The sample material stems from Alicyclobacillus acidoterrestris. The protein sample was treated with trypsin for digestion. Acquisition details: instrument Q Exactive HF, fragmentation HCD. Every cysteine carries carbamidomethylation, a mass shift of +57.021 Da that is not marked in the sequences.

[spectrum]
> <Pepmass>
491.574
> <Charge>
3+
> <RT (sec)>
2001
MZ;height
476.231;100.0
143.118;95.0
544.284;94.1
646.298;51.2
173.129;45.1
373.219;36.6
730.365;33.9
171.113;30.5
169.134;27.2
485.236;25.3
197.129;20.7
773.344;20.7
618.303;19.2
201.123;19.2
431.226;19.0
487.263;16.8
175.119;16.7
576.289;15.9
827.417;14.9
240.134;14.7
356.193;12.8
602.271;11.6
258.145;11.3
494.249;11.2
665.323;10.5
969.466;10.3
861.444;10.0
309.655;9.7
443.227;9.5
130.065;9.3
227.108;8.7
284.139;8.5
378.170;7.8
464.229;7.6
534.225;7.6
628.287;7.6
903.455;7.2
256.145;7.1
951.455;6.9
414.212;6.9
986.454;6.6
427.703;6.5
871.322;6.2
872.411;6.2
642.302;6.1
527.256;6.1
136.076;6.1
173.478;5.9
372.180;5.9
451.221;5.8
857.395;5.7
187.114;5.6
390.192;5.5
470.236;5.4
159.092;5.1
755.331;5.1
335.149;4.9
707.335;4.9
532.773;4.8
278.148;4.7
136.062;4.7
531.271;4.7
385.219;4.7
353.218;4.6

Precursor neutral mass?
1471.700 Da, found by subtracting 1.00728 from the m/z and multiplying the difference by 3.

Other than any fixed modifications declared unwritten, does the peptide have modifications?
No, there is none to report.

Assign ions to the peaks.
  175.12 y1+ +R
  373.22 y3+ +PT
  187.11 y3++
  487.26 y4+ +N
  544.28 y5+ +G
  730.37 y6+ +W
  827.42 y7+ +P
  414.21 y7++
  385.22 b3+ +DLR
  646.30 b5+ +CT
  372.18 b6++ +P
  986.45 b8+ +WG
  356.19 y3-NH3+
  470.24 y4-NH3+
  527.26 y5-NH3+
  628.29 b5-H2O+
  201.12 a2+
  618.30 a5+
  531.27 internal-LRCT
  159.09 Imm-W

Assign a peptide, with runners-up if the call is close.
DLRCTPWGNPTR (prob. 99%)

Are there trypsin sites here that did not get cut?
1, located after R3.

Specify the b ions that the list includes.
b3, b5, b6 and b8.

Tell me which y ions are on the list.
y1, y3, y4, y5, y6 and y7.